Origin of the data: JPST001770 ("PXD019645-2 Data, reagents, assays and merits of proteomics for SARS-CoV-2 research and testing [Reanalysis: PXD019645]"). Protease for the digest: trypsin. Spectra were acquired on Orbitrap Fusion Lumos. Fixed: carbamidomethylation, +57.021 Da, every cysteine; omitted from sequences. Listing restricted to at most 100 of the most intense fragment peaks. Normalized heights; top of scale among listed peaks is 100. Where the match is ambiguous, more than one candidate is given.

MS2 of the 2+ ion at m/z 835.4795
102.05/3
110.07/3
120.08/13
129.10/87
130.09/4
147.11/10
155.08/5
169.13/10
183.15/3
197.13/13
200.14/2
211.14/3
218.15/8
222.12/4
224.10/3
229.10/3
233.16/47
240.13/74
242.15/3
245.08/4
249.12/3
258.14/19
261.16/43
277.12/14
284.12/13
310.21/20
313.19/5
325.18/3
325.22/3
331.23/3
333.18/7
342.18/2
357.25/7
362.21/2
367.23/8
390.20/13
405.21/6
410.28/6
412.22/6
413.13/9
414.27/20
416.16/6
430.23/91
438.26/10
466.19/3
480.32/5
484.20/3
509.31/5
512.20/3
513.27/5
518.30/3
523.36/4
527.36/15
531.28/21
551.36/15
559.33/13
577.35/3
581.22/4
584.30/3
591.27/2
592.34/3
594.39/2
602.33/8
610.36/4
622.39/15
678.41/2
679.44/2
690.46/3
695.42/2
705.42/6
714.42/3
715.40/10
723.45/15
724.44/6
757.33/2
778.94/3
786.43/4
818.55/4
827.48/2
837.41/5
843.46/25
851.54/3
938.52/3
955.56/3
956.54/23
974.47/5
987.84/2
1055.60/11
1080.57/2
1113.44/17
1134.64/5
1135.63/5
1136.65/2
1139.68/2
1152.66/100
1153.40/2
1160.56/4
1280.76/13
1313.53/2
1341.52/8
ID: IFEKPVLGALATPGEK (confident)
Modifications: none
Chemical formula: C78H128N18O22
Monoisotopic mass: 1668.9451 Da
Share of listed intensity explained: 66%
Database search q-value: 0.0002
Measured neutral mass: 1668.944 Da
Order taken from the database: L10-A11, G14-E15
Peak assignments: 102.05 [imm(E)], 120.08 [imm(F)], 129.10 [y1-H2O], 130.09 [y1-NH3], 147.11 [y1], 155.08 [int(PG)], 169.13 [int(PV-CO)], 197.13 [int(PV)], 233.16 [a2], 242.15 [int(LGA)], 249.12 [int(FE-CO)], 258.14 [y2-H2O], 261.16 [b2], 277.12 [int(FE)], 284.12 [int(PGE)], 310.21 [int(PVL)], 313.19 [int(GALA)], 325.22 [int(KPV)], 333.18 [y3], 362.21 [a3], 367.23 [int(PVLG)], 390.20 [b3], 405.21 [int(FEK)], 412.22 [y4-H2O], 430.23 [y4], 513.27 [y5-H2O], 518.30 [b4], 531.28 [y5], 551.36 [int(PVLGAL)], 584.30 [y6-H2O], 714.42 [b6], 715.40 [y7], 778.94 [y15^2+], 786.43 [y8], 843.46 [y9], 955.56 [b9], 956.54 [y10], 1055.60 [y11], 1134.64 [y12-H2O], 1135.63 [y12-NH3], 1139.68 [b11], 1152.66 [y12], 1280.76 [y13]